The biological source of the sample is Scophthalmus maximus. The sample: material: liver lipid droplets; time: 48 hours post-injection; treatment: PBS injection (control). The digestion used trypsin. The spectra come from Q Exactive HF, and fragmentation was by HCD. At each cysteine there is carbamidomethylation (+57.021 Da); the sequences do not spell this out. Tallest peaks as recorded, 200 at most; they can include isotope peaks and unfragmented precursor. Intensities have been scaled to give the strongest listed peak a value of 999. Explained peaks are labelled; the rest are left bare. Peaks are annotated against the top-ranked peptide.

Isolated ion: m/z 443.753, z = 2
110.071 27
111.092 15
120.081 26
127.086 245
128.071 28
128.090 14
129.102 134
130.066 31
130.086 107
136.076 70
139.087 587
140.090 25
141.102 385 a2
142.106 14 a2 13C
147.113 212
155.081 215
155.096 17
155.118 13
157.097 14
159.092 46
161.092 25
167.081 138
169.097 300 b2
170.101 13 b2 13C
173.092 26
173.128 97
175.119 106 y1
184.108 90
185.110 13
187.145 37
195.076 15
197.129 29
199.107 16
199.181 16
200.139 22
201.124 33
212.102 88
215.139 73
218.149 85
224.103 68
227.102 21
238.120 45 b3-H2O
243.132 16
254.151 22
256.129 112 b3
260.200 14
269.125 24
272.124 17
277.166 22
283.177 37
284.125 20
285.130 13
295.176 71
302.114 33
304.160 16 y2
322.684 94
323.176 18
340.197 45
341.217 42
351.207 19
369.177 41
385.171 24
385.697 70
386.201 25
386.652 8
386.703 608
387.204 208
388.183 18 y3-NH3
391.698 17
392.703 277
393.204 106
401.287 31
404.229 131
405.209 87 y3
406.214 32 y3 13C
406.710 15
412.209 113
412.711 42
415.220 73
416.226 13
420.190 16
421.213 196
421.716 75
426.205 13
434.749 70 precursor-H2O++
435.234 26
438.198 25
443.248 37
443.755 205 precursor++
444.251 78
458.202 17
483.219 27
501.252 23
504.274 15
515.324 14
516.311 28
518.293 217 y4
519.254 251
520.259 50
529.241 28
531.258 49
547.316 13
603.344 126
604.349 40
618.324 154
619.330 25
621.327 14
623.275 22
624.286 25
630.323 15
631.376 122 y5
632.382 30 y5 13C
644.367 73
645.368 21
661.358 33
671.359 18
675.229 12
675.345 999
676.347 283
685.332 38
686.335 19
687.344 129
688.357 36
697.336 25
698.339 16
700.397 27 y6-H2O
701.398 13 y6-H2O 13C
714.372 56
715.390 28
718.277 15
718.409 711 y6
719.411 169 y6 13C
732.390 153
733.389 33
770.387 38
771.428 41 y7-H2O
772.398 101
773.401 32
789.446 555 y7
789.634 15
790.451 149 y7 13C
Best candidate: PASILTER (almost certain, 99%)
Mods: none | Calculated monoisotopic mass: 885.4920 Da | Intensity explained: 29% | Bonds covered: 7 of 7 | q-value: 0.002 | Neutral mass: 885.491 Da | Order not fixed by the main ion series: none